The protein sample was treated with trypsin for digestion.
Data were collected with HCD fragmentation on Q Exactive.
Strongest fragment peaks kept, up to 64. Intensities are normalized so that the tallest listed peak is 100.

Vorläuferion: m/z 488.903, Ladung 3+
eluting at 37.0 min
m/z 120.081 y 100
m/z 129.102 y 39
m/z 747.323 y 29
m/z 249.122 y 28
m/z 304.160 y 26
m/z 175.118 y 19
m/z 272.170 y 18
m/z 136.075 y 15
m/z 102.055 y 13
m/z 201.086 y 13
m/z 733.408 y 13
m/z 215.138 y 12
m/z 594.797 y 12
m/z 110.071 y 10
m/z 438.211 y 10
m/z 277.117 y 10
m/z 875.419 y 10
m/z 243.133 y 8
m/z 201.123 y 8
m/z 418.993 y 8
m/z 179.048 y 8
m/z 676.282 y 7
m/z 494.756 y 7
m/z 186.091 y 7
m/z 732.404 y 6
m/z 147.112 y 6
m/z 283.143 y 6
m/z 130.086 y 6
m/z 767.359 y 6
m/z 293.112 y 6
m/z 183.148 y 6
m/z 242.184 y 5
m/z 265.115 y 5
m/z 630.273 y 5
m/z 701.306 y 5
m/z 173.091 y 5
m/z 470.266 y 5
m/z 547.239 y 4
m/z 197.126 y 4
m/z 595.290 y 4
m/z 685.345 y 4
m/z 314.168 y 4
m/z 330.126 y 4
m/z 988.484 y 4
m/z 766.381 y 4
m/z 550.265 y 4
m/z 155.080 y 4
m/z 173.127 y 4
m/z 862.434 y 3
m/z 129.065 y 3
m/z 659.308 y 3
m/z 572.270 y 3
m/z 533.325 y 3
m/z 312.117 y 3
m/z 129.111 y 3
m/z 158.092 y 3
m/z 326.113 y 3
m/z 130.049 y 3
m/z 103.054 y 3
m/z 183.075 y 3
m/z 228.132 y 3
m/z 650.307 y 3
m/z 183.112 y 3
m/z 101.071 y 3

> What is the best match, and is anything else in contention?
FEAELKAEQDER
Conf.: high

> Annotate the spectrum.
Imm-F = 120.081, y6+ = 747.323, a2+ = 249.122, y2+ = 304.160, y1+ = 175.118, Imm-E = 102.055, int. EA = 201.086, int. EL-CO = 215.138, y10++ = 594.797, y7++ = 438.211, b2+ = 277.117, y7+ = 875.419, int. EL = 243.133, y5+ = 676.282, y8++ = 494.756, int. LK = 242.184, int. EA-CO = 173.091, y4+ = 547.239, int. AEL = 314.168, int. EAE = 330.126, y9-H2O++ = 550.265, y11++ = 659.308, b5-H2O+ = 572.270, int. EAE-H2O = 312.117, Imm-R = 129.111, y1-NH3+ = 158.092, int. EA-H2O = 183.075, y11-H2O++ = 650.307, Imm-Q = 101.071

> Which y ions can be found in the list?
y1, y2, y4, y5, y6, y7, y8, y10 and y11.